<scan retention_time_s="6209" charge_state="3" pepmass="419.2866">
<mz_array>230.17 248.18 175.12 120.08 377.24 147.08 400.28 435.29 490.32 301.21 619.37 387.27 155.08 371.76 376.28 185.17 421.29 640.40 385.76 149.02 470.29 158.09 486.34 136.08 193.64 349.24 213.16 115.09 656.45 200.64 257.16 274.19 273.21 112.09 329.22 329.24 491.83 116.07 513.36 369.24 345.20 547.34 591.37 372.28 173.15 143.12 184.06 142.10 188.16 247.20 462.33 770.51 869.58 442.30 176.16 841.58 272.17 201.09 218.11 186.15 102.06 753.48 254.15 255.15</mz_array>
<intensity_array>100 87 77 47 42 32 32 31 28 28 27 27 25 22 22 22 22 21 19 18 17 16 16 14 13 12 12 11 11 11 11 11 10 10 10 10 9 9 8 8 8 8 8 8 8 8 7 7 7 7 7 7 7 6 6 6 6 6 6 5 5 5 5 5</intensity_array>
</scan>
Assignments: y(1) at 175.12; y(2) at 274.19; y(3) at 387.27; y(4) at 486.34; y(6) at 656.45; b(1)^2+ at 193.64; b(4)^2+ at 329.22; b(5) at 770.51; b(5)^2+ at 385.76; b(6) at 869.58; b(6)^2+ at 435.29; b(7)^2+ at 491.83; y(1)-NH3 at 158.09; y(2)-NH3 at 257.16; b(2)-NH3 at 470.29; b(4)-NH3 at 640.40; b(5)-NH3 at 753.48; a(6) at 841.58; immonium R-NH3 at 112.09; cleaved tag at 230.17
Best candidate: (+229.16)-RTLGLVLVR, 99%
Matched intensity: 38%
Neutral mass: 1254.838 Da
Order taken from the database: T2-L3

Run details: Material from Emiliania huxleyi was analysed. The digesting enzyme was trypsin. MS/MS on Q Exactive HF, fragmentation by HCD.